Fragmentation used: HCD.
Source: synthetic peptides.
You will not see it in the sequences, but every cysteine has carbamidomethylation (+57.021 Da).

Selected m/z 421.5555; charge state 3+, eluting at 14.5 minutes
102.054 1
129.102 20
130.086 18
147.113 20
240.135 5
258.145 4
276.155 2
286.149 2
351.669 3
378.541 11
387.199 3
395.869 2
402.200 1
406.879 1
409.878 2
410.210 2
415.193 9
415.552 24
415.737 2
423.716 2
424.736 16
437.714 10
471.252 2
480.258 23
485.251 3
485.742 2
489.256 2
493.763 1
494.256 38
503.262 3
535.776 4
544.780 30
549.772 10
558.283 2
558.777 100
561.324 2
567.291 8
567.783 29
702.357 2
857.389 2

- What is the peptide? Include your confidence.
  EREMRTALEK
Probability: 99%
Lower-ranked matches: none in contention

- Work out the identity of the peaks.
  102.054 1 a1
129.102 20 y1-H2O
130.086 18 y1-NH3
147.113 20 y1
240.135 5 none
258.145 4 y2-H2O
276.155 2 y2
286.149 2 b2
351.669 3 b5²⁺
378.541 11 y9³⁺
387.199 3 a3
395.869 2 none
402.200 1 none
406.879 1 none
409.878 2 none
410.210 2 none
415.193 9 b3
415.552 24 precursor-H2O³⁺
415.737 2 none
423.716 2 none
424.736 16 y7²⁺
437.714 10 b7²⁺
471.252 2 none
480.258 23 none
485.251 3 b8-H2O²⁺
485.742 2 b8-NH3²⁺
489.256 2 y8²⁺
493.763 1 none
494.256 38 b8²⁺
503.262 3 none
535.776 4 none
544.780 30 none
549.772 10 b9-H2O²⁺
558.283 2 none
558.777 100 b9²⁺
561.324 2 y5
567.291 8 none
567.783 29 none
702.357 2 none
857.389 2 b7-NH3